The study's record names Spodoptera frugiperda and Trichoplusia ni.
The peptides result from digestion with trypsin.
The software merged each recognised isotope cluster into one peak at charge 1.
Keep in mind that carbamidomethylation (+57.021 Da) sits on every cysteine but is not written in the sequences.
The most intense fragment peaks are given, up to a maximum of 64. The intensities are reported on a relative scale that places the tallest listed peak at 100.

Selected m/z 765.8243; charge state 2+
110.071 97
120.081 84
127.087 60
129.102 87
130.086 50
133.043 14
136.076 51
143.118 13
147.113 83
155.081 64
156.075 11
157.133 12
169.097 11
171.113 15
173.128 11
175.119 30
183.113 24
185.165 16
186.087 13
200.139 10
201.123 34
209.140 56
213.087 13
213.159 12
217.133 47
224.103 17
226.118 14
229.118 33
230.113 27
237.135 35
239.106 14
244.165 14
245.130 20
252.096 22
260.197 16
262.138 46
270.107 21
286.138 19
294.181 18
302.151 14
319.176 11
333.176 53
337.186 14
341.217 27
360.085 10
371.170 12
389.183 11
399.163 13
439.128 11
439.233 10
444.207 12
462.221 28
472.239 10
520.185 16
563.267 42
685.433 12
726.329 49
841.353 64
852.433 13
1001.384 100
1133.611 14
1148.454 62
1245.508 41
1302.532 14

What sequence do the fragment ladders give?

Precursor: m/z 765.8243; charge: 2+; neutral mass: 1529.634 Da.

Take water plus a proton (19.018) as the start and read the y series from the C-terminus:
y1 147.113: +128.095 = K
y2 262.138: +115.025 = D
y3 333.176: +71.038 = A
y4 462.221: +129.045 = E
y5 563.267: +101.046 = T
y6 726.329: +163.062 = Y
y7 841.353: +115.024 = D
y8 1001.384: +160.031 = C(+57.02)
y9 1148.454: +147.070 = F
y10 1245.508: +97.054 = P
y11 1302.532: +57.024 = G
MH+ - last y ion: 228.11 = possibly D + L/I, or E + V, or M + P

b series, reading in from the N-terminus, initial value a proton (1.007):
b2 229.118: +228.111 = possibly D + L/I, or E + V, or M + P
b3 286.138: +57.020 = G

What the steps support is [228.111 Da]GPFCDYTEADK; they leave the rest open.

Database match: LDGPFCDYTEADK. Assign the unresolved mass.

Gap 228.111 -> LD (228.111)
Whole peptide: calculated 1529.634 Da, measured 1529.634.

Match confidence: 99%
Annotation: 120.081 -> Imm-F, 127.087 -> int GP-CO, 129.102 -> y1-H2O, 130.086 -> y1-NH3, 133.043 -> Imm-C(cam), 136.076 -> Imm-Y, 147.113 -> y1, 155.081 -> int GP, 201.123 -> a2, 217.133 -> int PF-CO, 229.118 -> b2, 245.130 -> int PF, 262.138 -> y2, 270.107 -> int DGP, 286.138 -> b3, 302.151 -> int GPF, 333.176 -> y3, 439.128 -> int CDY, 444.207 -> y4-H2O, 462.221 -> y4, 520.185 -> int PFCD, 563.267 -> y5, 726.329 -> y6, 841.353 -> y7, 1001.384 -> y8, 1148.454 -> y9, 1245.508 -> y10, 1302.532 -> y11